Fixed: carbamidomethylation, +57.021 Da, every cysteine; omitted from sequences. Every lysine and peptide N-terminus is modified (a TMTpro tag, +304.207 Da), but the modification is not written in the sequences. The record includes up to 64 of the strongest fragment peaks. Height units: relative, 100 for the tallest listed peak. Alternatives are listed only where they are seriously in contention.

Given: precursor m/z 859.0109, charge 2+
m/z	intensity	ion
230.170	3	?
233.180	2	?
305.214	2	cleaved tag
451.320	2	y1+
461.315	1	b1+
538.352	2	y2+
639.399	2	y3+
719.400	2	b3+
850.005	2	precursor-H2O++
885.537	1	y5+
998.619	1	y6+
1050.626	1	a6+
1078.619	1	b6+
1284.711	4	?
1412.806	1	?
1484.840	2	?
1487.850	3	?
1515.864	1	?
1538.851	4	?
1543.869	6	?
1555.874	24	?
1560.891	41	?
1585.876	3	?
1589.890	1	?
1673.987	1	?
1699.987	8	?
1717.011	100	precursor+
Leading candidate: REELFVTSK, 90%
PTMs: only the fixed ones | Formula: C65[13C]14H131N15[15N]4O22 | Theoretical neutral mass: 1716.0067 Da | Error: +0.3 ppm | Cleavages seen: 6 of 8 | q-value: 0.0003 | Source protein: alcohol dehydrogenase (NADP(+)) (AKR1A1, A0A9F5IAL9) | Protein positions: 78-86 | Taxon: Python bivittatus | Precursor neutral mass: 1716.007 Da | Stretches of unproven order: F5-V6

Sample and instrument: This sample is of Python bivittatus origin. Experimental condition: material: heart ventricle tissue; mixed: pooled feeding timepoints (TMT multiplex). Digestion protease: trypsin. Data were collected on Q Exactive HF-X. Charge deconvolution was applied to those fragments whose charge was readable.